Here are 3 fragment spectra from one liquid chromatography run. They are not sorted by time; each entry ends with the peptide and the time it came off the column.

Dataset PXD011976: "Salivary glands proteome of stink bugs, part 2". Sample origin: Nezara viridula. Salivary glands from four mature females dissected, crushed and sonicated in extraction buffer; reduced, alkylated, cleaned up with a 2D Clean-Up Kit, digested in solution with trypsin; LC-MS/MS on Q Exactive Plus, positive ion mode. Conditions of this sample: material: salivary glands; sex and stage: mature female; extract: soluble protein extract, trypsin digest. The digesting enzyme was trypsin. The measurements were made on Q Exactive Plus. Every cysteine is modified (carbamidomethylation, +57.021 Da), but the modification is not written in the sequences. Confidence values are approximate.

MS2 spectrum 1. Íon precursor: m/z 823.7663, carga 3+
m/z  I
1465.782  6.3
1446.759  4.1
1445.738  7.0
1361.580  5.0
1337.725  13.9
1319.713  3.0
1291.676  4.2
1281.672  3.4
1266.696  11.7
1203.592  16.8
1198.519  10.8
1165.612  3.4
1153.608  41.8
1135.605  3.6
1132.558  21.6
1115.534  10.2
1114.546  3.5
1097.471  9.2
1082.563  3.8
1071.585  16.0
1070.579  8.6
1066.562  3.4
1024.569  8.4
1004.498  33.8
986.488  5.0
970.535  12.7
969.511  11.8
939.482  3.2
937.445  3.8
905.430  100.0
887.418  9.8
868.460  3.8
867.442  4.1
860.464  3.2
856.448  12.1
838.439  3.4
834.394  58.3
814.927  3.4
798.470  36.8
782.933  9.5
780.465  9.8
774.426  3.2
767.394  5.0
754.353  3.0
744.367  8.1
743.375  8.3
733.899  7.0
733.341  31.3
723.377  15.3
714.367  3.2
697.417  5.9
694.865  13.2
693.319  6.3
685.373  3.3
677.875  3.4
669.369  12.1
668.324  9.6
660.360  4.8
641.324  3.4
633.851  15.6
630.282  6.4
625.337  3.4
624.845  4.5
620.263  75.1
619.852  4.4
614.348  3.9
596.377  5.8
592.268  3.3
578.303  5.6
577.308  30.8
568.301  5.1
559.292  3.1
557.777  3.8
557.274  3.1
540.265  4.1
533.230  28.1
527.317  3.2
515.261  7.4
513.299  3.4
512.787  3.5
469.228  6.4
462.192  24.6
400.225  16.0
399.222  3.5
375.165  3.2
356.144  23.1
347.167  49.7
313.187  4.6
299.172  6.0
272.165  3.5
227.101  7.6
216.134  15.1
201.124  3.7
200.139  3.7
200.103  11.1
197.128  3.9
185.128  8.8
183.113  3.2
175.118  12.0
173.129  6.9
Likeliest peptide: ALSKPVTTPEEIAQVATISAN(deam)GDR 99%
Ion assignments: 173.13 = internal-LS-CO; 175.12 = y1; 183.11 = internal-LS-H2O; 185.13 = b2; 197.13 = internal-PV; 200.10 = internal-AQ; 201.12 = internal-LS; 216.13 = internal-SK; 227.10 = internal-PE; 299.17 = internal-AQV; 313.19 = internal-SKP; 347.17 = y3; 356.14 = internal-PEE; 399.22 = internal-PVTT; 462.19 = y4; 469.23 = internal-PEEI; 512.79 = b10++; 533.23 = y5; 540.27 = internal-PEEIA; 557.78 = y11-H2O++; 568.30 = b11-H2O++; 577.31 = b11++; 596.38 = b6; 620.26 = y6; 624.85 = b12-H2O++; 625.34 = b12-NH3++; 633.85 = b12++; 660.36 = b13-H2O++; 668.32 = internal-PEEIAQ; 669.37 = b13++; 697.42 = b7; 714.37 = y14-H2O++; 733.34 = y7; 774.43 = b15-NH3++; 780.47 = b8-H2O; 782.93 = b15++; 798.47 = b8; 834.39 = y8; 860.46 = b17-NH3++; 887.42 = y9-H2O; 905.43 = y9; 986.49 = y10-H2O; 1004.50 = y10; 1024.57 = b10; 1114.55 = y11-H2O; 1115.53 = y11-NH3; 1132.56 = y11; 1135.61 = b11-H2O; 1153.61 = b11; 1203.59 = y12; 1266.70 = b12; 1319.71 = b13-H2O; 1337.73 = b13; 1445.74 = y14; 1465.78 = b14
Recorded at 37.9 min

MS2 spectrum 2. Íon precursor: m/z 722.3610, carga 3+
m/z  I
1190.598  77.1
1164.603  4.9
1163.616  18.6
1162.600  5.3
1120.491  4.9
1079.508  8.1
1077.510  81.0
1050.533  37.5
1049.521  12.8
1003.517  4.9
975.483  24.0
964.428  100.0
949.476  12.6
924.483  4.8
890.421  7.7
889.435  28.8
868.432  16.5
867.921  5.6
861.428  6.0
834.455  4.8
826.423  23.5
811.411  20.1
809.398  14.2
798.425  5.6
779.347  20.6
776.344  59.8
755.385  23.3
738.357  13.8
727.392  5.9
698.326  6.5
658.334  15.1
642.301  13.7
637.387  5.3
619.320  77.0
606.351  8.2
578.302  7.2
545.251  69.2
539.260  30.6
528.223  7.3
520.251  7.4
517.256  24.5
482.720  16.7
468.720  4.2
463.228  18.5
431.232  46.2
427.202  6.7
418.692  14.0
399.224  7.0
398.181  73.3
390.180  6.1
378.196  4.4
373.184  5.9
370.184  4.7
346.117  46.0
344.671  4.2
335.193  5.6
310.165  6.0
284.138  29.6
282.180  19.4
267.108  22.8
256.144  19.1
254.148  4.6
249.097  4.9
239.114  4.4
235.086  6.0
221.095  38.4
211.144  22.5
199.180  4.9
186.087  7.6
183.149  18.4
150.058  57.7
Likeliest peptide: HEPVGVCGQIIPWNFPLAM 99%
Ion assignments: 150.06 = y1; 183.15 = internal-IP-CO; 186.09 = internal-GQ; 211.14 = internal-IP; 221.10 = y2; 239.11 = a2; 249.10 = b2-H2O; 254.15 = internal-PVG; 256.14 = internal-PW-CO; 267.11 = b2; 282.18 = internal-PLA; 284.14 = internal-PW; 310.17 = b6++; 346.12 = internal-CGQ; 390.18 = b7++; 398.18 = internal-PWN; 418.69 = b8++; 431.23 = y4; 463.23 = b4; 482.72 = b9++; 520.25 = b5; 539.26 = b10++; 545.25 = internal-PWNF; 578.30 = y5; 619.32 = b6; 642.30 = internal-PWNFP; 755.39 = internal-PWNFPL; 779.35 = b7; 867.92 = b15++; 964.43 = b9; 975.48 = y8; 1049.52 = a10; 1077.51 = b10; 1162.60 = a11; 1190.60 = b11
Recorded at 62.9 min

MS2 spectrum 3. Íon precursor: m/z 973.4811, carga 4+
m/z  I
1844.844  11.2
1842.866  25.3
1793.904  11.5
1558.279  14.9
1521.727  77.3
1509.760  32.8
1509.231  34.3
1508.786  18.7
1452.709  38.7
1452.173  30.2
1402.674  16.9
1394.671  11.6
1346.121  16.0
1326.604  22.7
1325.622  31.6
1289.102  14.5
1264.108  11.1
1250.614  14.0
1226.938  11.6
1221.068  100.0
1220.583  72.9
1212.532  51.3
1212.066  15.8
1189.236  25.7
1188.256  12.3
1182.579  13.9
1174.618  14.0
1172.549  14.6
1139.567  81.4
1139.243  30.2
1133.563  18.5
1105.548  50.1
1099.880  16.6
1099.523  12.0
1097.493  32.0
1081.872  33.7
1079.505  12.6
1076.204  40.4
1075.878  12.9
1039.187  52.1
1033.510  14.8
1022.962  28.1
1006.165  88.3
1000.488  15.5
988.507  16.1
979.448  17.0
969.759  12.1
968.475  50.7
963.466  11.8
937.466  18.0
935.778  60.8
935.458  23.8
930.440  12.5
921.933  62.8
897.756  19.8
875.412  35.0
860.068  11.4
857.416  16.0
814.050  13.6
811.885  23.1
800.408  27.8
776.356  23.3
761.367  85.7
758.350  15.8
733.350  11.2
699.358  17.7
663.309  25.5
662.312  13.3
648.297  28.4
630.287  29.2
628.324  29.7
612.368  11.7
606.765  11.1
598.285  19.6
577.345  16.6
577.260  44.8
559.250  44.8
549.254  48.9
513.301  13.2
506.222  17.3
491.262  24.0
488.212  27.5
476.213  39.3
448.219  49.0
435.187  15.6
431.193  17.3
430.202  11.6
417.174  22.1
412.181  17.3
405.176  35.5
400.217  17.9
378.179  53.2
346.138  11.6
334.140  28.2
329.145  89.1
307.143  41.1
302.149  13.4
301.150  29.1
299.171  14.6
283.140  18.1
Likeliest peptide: AAADFTAQVIVLNHPGQISN(deam)GYTPVLDCHTAHIACK 99%
Ion assignments: 283.14 = internal-PGQ; 299.17 = internal-AQV; 301.15 = a4; 307.14 = y2; 329.15 = b4; 334.14 = internal-ADF; 378.18 = y3; 400.22 = internal-TAQV; 405.18 = internal-AADF; 435.19 = internal-ADFT; 448.22 = a5; 476.21 = b5; 491.26 = y4; 549.25 = y9++; 559.25 = b6-H2O; 577.26 = b6; 598.29 = internal-PGQISN(deam); 606.77 = y10++; 628.32 = y5; 630.29 = b7-H2O; 648.30 = b7; 663.31 = y11++; 699.36 = y6; 758.35 = b8-H2O; 761.37 = y13++; 776.36 = b8; 800.41 = y7; 811.89 = y14++; 814.05 = y22+++; 857.42 = b9-H2O; 897.76 = y24+++; 921.93 = y16++; 937.47 = y8; 968.48 = y26+++; 979.45 = y17++; 988.51 = b10; 1006.17 = y27+++; 1022.96 = y18++; 1039.19 = y28+++; 1079.51 = y19++; 1081.87 = y29+++; 1097.49 = y9; 1105.55 = y30+++; 1139.24 = y31+++; 1188.26 = y32+++; 1212.07 = y22-NH3++; 1212.53 = y10; 1220.58 = y22++; 1289.10 = y23++; 1325.62 = y11; 1346.12 = y24++; 1402.67 = y25++; 1521.73 = y13; 1558.28 = y28++; 1842.87 = y16
Recorded at 41.8 min